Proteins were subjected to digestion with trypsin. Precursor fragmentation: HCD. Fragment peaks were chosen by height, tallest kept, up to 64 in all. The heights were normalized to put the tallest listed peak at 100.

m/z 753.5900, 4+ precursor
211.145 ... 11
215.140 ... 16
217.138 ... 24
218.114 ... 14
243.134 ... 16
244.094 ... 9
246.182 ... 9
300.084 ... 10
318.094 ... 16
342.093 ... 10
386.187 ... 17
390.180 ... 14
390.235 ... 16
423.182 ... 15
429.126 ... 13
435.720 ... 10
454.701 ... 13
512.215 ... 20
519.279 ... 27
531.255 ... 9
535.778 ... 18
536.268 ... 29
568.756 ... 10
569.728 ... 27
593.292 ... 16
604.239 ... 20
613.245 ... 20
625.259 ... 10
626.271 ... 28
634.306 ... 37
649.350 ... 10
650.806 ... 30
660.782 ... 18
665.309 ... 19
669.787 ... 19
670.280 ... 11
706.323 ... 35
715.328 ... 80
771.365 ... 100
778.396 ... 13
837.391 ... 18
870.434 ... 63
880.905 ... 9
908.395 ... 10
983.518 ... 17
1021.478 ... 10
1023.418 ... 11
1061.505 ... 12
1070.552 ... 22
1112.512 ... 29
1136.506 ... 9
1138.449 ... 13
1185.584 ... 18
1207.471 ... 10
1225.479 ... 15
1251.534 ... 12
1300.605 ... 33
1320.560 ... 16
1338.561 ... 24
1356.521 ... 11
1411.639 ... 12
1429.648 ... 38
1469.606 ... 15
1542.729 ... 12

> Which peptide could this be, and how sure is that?
1) LPMGHLENEDDSMIEDDSLVHDEGSVK (0.99)

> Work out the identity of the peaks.
y7 771.365; y13++ 715.328; y8 870.434; y13 1429.648; y6 634.306; y13-H2O++ 706.323; y12 1300.605; y12++ 650.806; b5 536.268; b11++ 626.271; y5 519.279; b12 1338.561; y10 1070.552; internal PMGHLE 665.309; b12++ 669.787; y11 1185.584; y10++ 535.778; y15++ 837.391; b12-H2O++ 660.782; y7++ 386.187; y9 983.518; y4 390.235; y11++ 593.292; internal DDS 318.094; b12-H2O 1320.560; internal LE 243.134; internal LE-CO 215.140; b13 1469.606; internal PMGH 423.182; b7 778.396; b11 1251.534; y14 1542.729; y13-H2O 1411.639; b2 211.145; internal DDS-H2O 300.084; b9 1021.478; b10++ 568.756; b6 649.350; y8++ 435.720; b10 1136.506; y16++ 880.905; y2 246.182; internal EN 244.094

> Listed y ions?
y2, y4, y5, y6, y7, y8, y9, y10, y11, y12, y13, y14, y15 and y16.